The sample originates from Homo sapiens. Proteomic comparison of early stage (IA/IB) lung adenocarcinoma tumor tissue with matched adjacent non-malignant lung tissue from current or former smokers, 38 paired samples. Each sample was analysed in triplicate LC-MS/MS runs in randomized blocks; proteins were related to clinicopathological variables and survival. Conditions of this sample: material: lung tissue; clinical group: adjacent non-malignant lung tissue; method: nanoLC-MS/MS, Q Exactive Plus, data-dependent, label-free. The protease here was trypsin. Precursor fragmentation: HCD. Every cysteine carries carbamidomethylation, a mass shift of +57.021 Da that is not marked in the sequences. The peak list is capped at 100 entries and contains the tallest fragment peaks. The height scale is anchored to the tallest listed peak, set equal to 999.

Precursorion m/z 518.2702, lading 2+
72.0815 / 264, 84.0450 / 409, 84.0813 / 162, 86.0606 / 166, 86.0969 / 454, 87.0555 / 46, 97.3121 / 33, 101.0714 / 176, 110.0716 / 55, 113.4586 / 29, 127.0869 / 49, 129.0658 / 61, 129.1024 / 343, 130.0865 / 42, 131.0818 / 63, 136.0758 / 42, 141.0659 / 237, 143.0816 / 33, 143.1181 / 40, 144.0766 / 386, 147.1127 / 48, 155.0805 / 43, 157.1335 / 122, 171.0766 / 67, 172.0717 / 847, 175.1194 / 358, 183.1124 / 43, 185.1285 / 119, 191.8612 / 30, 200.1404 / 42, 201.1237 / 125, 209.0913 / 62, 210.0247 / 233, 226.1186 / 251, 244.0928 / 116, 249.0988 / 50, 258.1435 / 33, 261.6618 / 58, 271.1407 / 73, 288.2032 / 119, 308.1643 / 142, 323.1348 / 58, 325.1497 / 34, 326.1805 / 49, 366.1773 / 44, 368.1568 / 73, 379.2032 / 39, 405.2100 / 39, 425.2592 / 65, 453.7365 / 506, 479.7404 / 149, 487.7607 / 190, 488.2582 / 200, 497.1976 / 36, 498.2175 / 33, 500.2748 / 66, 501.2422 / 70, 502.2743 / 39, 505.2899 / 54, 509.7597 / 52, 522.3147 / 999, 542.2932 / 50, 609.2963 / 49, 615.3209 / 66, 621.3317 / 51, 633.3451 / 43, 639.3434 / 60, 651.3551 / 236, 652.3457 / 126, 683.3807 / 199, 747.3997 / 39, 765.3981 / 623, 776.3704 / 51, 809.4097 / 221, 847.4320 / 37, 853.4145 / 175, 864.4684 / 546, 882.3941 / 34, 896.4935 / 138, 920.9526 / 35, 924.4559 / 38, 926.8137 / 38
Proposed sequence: (carb)-QVNEPHIR
Confidence: firm
Mass error: +0.1 ppm
Explained intensity: 53%
Bonds covered: 7 of 7
From protein: Collagen alpha-1(VI) chain (COL6A1, P12109)
Species: Homo sapiens
Order not fixed by the main ion series: none
Peak identities: {"72.08": "immonium V", "84.05": "immonium E-H2O", "86.10": "immonium L/I", "87.06": "immonium N", "101.07": "immonium Q", "110.07": "immonium H", "144.08": "a1", "172.07": "b1", "175.12": "y1", "244.09": "internal-NE", "261.66": "y4 2+", "271.14": "b2", "288.20": "y2", "326.18": "y5 2+", "368.16": "b3-NH3", "425.26": "y3", "497.20": "b4-NH3", "505.29": "y4-NH3", "509.76": "prec-NH3 2+", "522.31": "y4", "633.35": "y5-H2O", "651.36": "y5", "747.40": "y6-H2O", "765.40": "y6", "847.43": "y7-NH3", "864.47": "y7"}